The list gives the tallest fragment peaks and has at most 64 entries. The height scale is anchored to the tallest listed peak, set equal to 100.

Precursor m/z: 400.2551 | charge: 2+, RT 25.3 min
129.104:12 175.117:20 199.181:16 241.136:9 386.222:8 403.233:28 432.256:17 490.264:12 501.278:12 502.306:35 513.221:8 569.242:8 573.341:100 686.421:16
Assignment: IIAVIDR
Probability correct: 99%
Calculated monoisotopic mass: 798.4963 Da
Error: -0.9 ppm
Matched intensity: 72%
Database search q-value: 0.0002
Neutral mass: 798.496 Da
Peak labels: {"y1": 175.117, "a2": 199.181, "y3": 403.233, "y4": 502.306, "y5": 573.341, "y6": 686.421}

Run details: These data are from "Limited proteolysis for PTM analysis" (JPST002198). Protease for the digest: trypsin. The mass spectrometer used for acquisition was TripleTOF 5600.